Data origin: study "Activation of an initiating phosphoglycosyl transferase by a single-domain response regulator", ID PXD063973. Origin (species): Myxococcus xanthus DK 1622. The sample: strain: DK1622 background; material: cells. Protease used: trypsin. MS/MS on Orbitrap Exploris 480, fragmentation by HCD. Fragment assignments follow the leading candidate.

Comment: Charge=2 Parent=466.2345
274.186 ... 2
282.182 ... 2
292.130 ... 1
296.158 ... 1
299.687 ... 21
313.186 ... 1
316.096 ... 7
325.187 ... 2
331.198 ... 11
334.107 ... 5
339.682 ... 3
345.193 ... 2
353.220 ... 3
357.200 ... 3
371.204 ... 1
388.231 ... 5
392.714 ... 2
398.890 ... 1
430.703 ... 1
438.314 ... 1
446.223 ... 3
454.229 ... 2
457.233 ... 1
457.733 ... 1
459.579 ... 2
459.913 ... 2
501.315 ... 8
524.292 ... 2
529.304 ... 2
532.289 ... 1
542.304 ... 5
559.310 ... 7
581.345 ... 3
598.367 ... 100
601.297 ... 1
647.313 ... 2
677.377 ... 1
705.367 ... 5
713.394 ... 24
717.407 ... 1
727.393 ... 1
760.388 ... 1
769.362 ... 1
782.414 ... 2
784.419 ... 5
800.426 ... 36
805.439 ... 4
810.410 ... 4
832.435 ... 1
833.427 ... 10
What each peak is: 274.186 y2, 388.231 y3, 501.315 y4, 598.367 y5, 299.687 y5++, 713.394 y6, 357.200 y6++, 800.426 y7, 334.107 b3, 371.204 y3-NH3, 581.345 y5-NH3, 782.414 y7-H2O, 316.096 b3-H2O, 457.233 parent-H2O++, 325.187 internal-PLN, 457.733 parent-H2O++ 13C
Rank 1: MSDPLNVR
Reliability: highly likely, 90%
Mods: none
Error: -5.2 ppm
Explained intensity: 71%
Backbone bonds with an ion: 6 of 7
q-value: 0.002
Protein: General secretion pathway protein E, N-terminal domain protein (MXAN_4667, Q1D3E0)
Residues: 105-112
Species: Myxococcus xanthus
Measured neutral mass: 930.454 Da
Residues the ladder does not order: V7-R8